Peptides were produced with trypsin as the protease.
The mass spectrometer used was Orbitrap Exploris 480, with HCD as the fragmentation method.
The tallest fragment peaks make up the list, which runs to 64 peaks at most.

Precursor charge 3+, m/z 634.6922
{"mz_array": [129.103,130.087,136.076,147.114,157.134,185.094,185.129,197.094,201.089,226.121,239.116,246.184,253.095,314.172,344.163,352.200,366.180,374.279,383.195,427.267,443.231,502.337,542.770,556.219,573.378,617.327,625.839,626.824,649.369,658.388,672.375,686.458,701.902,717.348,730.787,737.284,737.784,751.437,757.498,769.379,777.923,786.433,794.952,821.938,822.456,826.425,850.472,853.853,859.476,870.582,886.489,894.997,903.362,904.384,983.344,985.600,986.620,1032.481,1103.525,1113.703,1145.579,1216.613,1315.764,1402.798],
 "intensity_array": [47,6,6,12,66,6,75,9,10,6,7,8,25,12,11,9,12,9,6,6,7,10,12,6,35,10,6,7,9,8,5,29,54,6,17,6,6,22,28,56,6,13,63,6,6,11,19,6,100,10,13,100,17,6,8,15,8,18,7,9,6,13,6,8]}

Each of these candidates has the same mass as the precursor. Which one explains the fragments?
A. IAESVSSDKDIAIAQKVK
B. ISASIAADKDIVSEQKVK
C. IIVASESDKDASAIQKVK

A

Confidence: high
What each peak is:
859.476: y16++
894.997: y17++
185.129: b2+
157.134: a2+
794.952: y15++
701.902: y13++
129.103: y1-H2O+
573.378: y5+
686.458: y6+
757.498: y7+
751.437: y14++
850.472: y16-H2O++
1032.481: b10+
985.600: y9+
1216.613: b12+
786.433: y15-NH3++
886.489: y17-NH3++
147.114: y1+
314.172: b3+
201.089: int. AE
502.337: y4+
870.582: y8+
374.279: y3+
1113.703: y10+
658.388: y12++
246.184: y2+
1402.798: y13+
130.087: y1-NH3+
427.267: int. AQKV
383.195: b4-H2O+
1145.579: b11+
1315.764: y12+